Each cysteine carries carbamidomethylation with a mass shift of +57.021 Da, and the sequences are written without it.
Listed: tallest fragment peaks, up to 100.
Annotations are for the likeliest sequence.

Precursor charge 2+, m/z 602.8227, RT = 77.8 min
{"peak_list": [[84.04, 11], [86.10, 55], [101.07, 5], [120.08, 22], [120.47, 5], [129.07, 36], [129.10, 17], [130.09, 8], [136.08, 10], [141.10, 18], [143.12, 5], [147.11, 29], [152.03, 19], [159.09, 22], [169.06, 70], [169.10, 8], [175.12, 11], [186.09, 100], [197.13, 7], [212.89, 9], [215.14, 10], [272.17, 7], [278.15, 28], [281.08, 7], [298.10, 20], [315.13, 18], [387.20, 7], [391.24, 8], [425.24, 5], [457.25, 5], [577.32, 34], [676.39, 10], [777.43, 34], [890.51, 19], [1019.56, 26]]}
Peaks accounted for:
  147.11 y_1 +K
  278.15 y_2 +M
  391.24 y_3 +I
  577.32 y_4 +W
  676.39 y_5 +V
  777.43 y_6 +T
  890.51 y_7 +L
  1019.56 y_8 +E
  186.09 b_2 +GQ
  315.13 b_3 +E
  129.10 y_1-H2O
  130.09 y_1-NH3
  169.06 b_2-NH3
  298.10 b_3-NH3
  197.13 LT-H2O internal
  215.14 LT internal
  387.20 TVW internal
  84.04 imm. E-H2O
  86.10 imm. L/I
  101.07 imm. Q
  159.09 imm. W
Peptide call: GQELTVWIMK - secure
Formula: C55H89N13O15S | Theoretical neutral mass: 1203.6322 Da | Share of listed intensity explained: 76%

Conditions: Species of origin: Microbacterium sp. Conditions of this sample: strain: HG3. Digestion enzyme: trypsin. The mass spectrometer was Q Exactive HF.